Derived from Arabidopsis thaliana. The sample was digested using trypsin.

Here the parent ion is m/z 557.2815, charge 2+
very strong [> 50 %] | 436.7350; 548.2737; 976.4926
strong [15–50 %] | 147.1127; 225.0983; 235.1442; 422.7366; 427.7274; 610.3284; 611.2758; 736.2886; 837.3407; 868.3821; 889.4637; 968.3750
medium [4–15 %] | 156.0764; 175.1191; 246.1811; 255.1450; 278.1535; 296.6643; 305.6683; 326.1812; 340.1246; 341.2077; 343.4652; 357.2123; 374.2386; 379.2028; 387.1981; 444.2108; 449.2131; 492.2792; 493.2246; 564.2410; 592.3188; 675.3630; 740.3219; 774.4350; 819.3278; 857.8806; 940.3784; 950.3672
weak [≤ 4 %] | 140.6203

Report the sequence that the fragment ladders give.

The precursor at m/z 557.2815, charge 2+, has a neutral mass of 1112.548 Da.

y series | from C-terminus | start H2O + H+ (19.018):
y1 147.1127: +128.0949 = K
y2 246.1811: +99.0684 = V
y3 374.2386: +128.0575 = Q
y? 675.3630: +301.1244 = possibly D + W
y? 774.4350: +99.0720 = V
y? 889.4637: +115.0287 = D
y? 976.4926: +87.0289 = S
Mass difference, last y ion to MH+: 137.06 = H

Stepping through the b ions from the N-terminus, beginning from a proton (1.007):
b2 225.0983: +224.0910 = possibly H + S
b3 340.1246: +115.0263 = D
b? 611.2758: +271.1512 = unidentified residues
b? 740.3219: +129.0461 = E
b? 868.3821: +128.0602 = Q
Gap from the last b ion to MH+ - H2O: 227.16 = possibly K + V

Given the precursor mass, the b ion at 611.2758 and the y ion at 675.3630 break bonds that are 172.08 apart: possibly A + T

These steps get as far as HSDV[172.08]EQVK, leaving the gaps open.

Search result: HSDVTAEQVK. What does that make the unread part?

172.08 Da is TA, whose residues add up to 172.085.
Total: 1112.546 Da calculated, 1112.548 Da from the precursor.

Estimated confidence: very high
Annotated peaks:
147.1127 → y1
246.1811 → y2
374.2386 → y3
675.3630 → y6
774.4350 → y7
889.4637 → y8
976.4926 → y9
225.0983 → b2
340.1246 → b3
611.2758 → b6
740.3219 → b7
868.3821 → b8
357.2123 → y3-NH3
379.2028 → y7-NH3^2+
548.2737 → p-H2O^2+